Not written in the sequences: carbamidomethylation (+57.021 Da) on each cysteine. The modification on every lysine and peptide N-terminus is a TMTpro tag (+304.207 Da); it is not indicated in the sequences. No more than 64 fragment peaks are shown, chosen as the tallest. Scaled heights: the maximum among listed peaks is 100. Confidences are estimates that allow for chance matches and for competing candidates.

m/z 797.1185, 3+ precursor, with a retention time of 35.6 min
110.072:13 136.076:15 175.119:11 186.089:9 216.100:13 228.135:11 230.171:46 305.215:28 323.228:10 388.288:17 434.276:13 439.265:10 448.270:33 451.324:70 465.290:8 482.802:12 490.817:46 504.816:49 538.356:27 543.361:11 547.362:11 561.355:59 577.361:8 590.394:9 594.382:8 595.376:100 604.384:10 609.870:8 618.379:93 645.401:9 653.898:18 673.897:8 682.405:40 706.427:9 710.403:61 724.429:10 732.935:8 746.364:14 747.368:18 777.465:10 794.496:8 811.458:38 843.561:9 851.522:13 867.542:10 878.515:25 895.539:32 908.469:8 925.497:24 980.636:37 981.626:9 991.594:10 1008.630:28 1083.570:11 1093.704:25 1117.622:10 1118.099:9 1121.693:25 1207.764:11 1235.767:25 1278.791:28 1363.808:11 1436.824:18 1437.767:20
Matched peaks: 451.324: y1, 538.356: y2, 595.376: y3, 710.403: y4, 811.458: y5, 925.497: y6, 1083.570: y8, 794.496: b4, 895.539: b5, 448.270: b5^2, 1008.630: b6, 504.816: b6^2, 1121.693: b7, 561.355: b7^2, 1235.767: b8, 618.379: b8^2, 653.898: b9^2, 1363.808: b10, 682.405: b10^2, 732.935: b11^2, 577.361: y3-18, 908.469: y6-17, 543.361: b2-17, 706.427: b3-17, 777.465: b4-17, 878.515: b5-17, 439.265: b5-18^2, 991.594: b6-17, 609.870: b8-17^2, 673.897: b10-17^2, 724.429: b11-17^2, 867.542: a5, 1207.764: a8, 186.089: int NA, 216.100: int TN, 228.135: int LN, 136.076: immonium Y, 305.215: tag ion
Peptide: RVYATILNAGTNTDGSK
Certainty: 99%
Not ruled out: none
Modified residues: only the fixed ones | Molecular formula: C91[13C]14H175N25[15N]4O33 | Calculated mass: 2388.3258 Da | Precursor mass error: +3.3 ppm | Intensity explained: 69% | Cleavages seen: 13 of 16 | Source protein: Fatty acid synthase (Fasn, P19096) | Position in protein: 241-257 | Protein's organism: Mus musculus | Measured neutral mass: 2388.334 Da

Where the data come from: Biological source: Mus musculus. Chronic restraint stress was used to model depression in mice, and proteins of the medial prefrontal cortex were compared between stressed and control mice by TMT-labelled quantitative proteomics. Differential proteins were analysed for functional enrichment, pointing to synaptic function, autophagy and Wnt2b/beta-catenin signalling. Sample details: material: medial prefrontal cortex. Peptides were produced with trypsin as the protease. MS/MS acquired on Orbitrap Fusion Lumos.